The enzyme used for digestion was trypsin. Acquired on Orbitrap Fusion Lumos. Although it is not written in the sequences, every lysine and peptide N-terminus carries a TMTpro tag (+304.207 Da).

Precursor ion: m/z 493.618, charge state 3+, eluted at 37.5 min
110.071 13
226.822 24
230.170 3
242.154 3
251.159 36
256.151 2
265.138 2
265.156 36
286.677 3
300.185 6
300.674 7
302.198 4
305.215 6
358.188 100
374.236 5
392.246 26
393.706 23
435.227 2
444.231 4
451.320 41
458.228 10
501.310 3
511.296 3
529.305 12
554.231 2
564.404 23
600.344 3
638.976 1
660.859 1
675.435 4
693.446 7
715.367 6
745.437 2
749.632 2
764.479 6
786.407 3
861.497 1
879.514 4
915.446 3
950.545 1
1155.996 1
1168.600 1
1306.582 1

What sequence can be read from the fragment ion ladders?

A precursor at m/z 493.618 with charge 3+ means a neutral mass of 1477.832 Da.

y-ion series, C-terminus onward, starting at 19.018 (water plus a proton):
y1 451.320: +432.302 = K(+304.21)
y2 564.404: +113.084 = L/I
y3 693.446: +129.042 = E
y4 764.479: +71.033 = A
y5 879.514: +115.035 = D
y6 950.545: +71.031 = A
Remainder from the last y ion to MH+: 528.29 = possibly H + S, after taking off the terminal +304.21 (order not shown)

b-ion ladder, read starting at the N-terminus, from a single proton (1.007):
b1 392.246: +391.239 = S with the terminal +304.21
b2 529.305: +137.059 = H
b3 600.344: +71.039 = A
b4 715.367: +115.023 = D
b5 786.407: +71.040 = A
b6 915.446: +129.039 = E
The last b ion falls 545.38 short of MH+ minus water, which corresponds to possibly K(+304.21) + L/I (order not shown)

SHADAELK matches; calculated mass 1477.839 Da. The steps do not tell L from I, so the letters chosen there are not shown by the ladders.

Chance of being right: 99%
Explained peaks:
* 110.07 = imm(H)
* 256.15 = b2-18^2
* 265.16 = b2^2
* 300.67 = b3^2
* 305.22 = cleaved tag
* 358.19 = b4^2
* 374.24 = y4-17^2
* 392.25 = b1
* 393.71 = b5^2
* 451.32 = y1
* 458.23 = b6^2
* 501.31 = a2
* 511.30 = b2-18
* 529.31 = b2
* 564.40 = y2
* 600.34 = b3
* 675.44 = y3-18
* 693.45 = y3
* 715.37 = b4
* 764.48 = y4
* 786.41 = b5
* 861.50 = y5-18
* 879.51 = y5
* 915.45 = b6
* 950.55 = y6